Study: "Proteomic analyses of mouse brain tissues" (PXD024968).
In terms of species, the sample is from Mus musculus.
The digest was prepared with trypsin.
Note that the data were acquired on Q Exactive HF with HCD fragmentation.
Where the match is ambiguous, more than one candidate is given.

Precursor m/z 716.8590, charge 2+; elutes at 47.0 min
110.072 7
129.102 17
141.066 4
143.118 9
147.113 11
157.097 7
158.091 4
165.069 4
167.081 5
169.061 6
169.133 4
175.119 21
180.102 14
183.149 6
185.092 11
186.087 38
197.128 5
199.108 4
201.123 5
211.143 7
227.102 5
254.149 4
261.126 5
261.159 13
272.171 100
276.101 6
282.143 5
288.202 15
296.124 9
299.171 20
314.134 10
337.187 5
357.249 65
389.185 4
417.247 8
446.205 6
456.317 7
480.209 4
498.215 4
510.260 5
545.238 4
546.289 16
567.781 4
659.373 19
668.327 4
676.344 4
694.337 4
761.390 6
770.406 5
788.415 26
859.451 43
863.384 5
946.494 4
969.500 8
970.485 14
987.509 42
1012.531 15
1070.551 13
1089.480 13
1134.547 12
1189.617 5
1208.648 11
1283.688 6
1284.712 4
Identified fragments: 175.119: y1 +R; 288.202: y2 +L; 417.247: y3 +E; 546.289: y4 +E; 659.373: y5 +I; 788.415: y6 +E; 859.451: y7 +A; 987.509: y8 +Q; 1134.547: y9 +M(ox); 567.781: y9++; 186.087: b2 +AN; 299.171: b3 +L; 446.205: b4 +M(ox); 770.406: y6-H2O; 969.500: y8-H2O; 970.485: y8-NH3; 1070.551: y9-CH4SO; 169.061: b2-NH3; 282.143: b3-NH3; 158.091: a2; 261.126: int(LM(ox)); 276.101: int(M(ox)Q); 389.185: int(LM(ox)Q)
Match: ANLM(ox)QAEIEELR (prob. 99%)
Modifications: oxidation on M4
Calculated mass: 1431.7028 Da
Precursor error: +0.5 ppm
Bond coverage: 10 of 11
From protein: Myosin-4 (Myh4, Q5SX39)
Residues: 1682-1693
Organism: Mus musculus
Measured neutral mass: 1431.703 Da
Residues the ladder does not order: A1-N2